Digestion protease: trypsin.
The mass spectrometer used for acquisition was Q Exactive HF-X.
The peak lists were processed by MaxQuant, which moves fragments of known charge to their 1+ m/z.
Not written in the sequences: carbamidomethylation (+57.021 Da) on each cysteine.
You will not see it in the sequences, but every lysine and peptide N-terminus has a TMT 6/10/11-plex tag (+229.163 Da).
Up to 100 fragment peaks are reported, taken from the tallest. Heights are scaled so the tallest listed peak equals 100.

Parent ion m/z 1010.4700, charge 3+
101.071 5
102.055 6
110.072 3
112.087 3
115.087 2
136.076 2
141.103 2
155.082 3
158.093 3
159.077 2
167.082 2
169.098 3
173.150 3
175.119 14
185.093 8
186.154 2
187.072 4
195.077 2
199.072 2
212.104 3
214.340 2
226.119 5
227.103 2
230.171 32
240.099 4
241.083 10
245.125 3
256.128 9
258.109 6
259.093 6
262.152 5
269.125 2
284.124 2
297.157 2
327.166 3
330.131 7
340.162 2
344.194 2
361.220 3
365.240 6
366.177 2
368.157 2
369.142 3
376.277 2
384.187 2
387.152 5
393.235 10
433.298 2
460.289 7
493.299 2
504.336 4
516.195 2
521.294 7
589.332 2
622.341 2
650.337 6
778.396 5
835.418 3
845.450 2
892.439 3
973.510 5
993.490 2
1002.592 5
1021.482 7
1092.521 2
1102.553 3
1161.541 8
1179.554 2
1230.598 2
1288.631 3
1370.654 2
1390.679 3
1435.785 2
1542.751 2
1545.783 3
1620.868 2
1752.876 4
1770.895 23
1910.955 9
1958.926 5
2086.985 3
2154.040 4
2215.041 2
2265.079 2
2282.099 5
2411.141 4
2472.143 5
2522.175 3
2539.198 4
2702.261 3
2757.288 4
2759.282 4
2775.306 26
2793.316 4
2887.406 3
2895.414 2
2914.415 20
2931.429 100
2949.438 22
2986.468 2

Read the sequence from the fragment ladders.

Precursor m/z 1010.4700, charge 3+, neutral mass 3028.388 Da.

The y series is read from the C-terminus and starts from water plus a proton (19.018):
y1 175.119: +156.101 = R
y2 262.152: +87.033 = S
y3 361.220: +99.068 = V
y4 460.289: +99.069 = V
y5 589.332: +129.043 = E
y7 845.450: +256.118 = a gap consistent with Q + Q
y8 973.510: +128.060 = Q
y9 1102.553: +129.043 = E
y10 1288.631: +186.078 = W
y12 1545.783: +257.152 = tentatively R + T, order unknown
y14 1770.895: +225.112 = tentatively P + Q, order unknown
Whole peptide (MH+) minus the last y ion: 1258.50 = a stretch that the mass alone does not identify

b series, read from the N-terminus, starting from a proton (1.007):
b1 393.235: +392.228 = Y with the terminal +229.16
b2 521.294: +128.059 = Q
b3 650.337: +129.043 = E
b4 778.396: +128.059 = Q
b5 835.418: +57.022 = G
b6 892.439: +57.021 = G
b7 1021.482: +129.043 = E
b8 1092.521: +71.039 = A

Across the two ladders, b 1092.521 to the complement of y 1770.895: 166.99 = S(+79.97)

Result: YQEQGGEAS(ph)<225.112><257.152>WEQ<256.118>EVVSR, incomplete where a mass is shown.

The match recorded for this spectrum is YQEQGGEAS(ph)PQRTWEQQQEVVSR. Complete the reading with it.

225.112 Da is PQ, whose residues add up to 225.111.
257.152 Da is RT, whose residues add up to 257.149.
256.118 Da is QQ, whose residues add up to 256.117.
The peptide's calculated mass is 3028.388 Da.

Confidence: very high
Peak annotations:
y1+: 175.119
y2+: 262.152
y3+: 361.220
y4+: 460.289
y5+: 589.332
y7+: 845.450
y8+: 973.510
y9+: 1102.553
y10+: 1288.631
y12+: 1545.783
y14+: 1770.895
b1+: 393.235
b2+: 521.294
b3+: 650.337
b4+: 778.396
b5+: 835.418
b6+: 892.439
b7+: 1021.482
b8+: 1092.521
y1-NH3+: 158.093
y2-NH3+: 245.125
y3-NH3+: 344.194
y14-H2O+: 1752.876
y16-H3PO4+: 1910.955
y19-H3PO4+: 2154.040
y20-H3PO4+: 2282.099
y21-H3PO4+: 2411.141
y22-H3PO4+: 2539.198
b9-H3PO4+: 1161.541
b12-H3PO4+: 1542.751
b15-H3PO4+: 1958.926
b16-H3PO4+: 2086.985
b17-H3PO4+: 2215.041
b19-H3PO4+: 2472.143
a1+: 365.240
a2+: 493.299
a3+: 622.341
a7+: 993.490
GEA-H2O internal: 240.099
GEA internal: 258.109
immonium Q: 101.071
immonium E: 102.055
immonium R-NH3: 112.087
immonium Y: 136.076
tag ion: 230.171